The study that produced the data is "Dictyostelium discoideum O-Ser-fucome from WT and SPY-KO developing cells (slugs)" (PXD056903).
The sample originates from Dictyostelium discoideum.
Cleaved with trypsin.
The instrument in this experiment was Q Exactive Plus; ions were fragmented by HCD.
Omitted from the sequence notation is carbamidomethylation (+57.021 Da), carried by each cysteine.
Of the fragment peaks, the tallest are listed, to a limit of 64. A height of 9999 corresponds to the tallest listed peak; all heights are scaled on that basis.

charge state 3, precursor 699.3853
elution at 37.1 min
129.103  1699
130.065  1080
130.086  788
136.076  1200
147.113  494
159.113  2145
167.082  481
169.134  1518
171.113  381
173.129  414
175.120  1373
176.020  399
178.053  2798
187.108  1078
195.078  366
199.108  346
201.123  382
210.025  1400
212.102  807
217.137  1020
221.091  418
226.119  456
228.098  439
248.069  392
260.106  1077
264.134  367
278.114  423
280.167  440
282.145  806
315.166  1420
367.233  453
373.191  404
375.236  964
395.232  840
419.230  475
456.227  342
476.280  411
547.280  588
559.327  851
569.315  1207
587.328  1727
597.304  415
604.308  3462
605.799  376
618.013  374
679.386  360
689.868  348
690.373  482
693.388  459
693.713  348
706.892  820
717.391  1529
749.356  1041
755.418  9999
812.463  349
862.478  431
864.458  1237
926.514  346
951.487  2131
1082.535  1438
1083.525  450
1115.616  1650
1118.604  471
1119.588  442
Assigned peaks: 147.11 y1 +K; 476.28 y4 +SNK; 690.37 y6 +VD; 1115.62 y10; 706.89 y13^2+ +PSI; 755.42 y14^2+ +P; 862.48 y16^2+ +TL; 926.51 y17^2+ +Q; 618.01 y17^3+; 373.19 b3 +LMQ; 587.33 b5 +TL; 129.10 y1-18; 130.09 y1-17; 456.23 b4-18; 569.32 b5-18; 217.14 a2; 559.33 a5; 693.39 prec-18^3+; 693.71 prec-17^3+; 264.13 int(PPS-18); 282.15 int(PPS); 395.23 int(LPPS)
Interpretation: LMQTLPPSIPTVQVDSNKK - good, 90%
PTMs: none; Formula: C92H158N24O29S; Calculated monoisotopic mass: 2095.1347 Da; Matched intensity: 41%; Cleavages seen: 8 of 18; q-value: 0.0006; Taxon: Dictyostelium discoideum; Residues whose order the peaks leave open: L1-M2, T4-L5, P7-I9, P10-Q13, V14-D15, S16-K18
Likely also present: SVQMSFIGGDSIR [z=2] - 175.12 y1; 187.11 b2; 315.17 b3; 375.24 y3; 547.28 y5; 604.31 y6; 717.39 y7; 864.46 y8; 951.49 y9; 1082.54 y10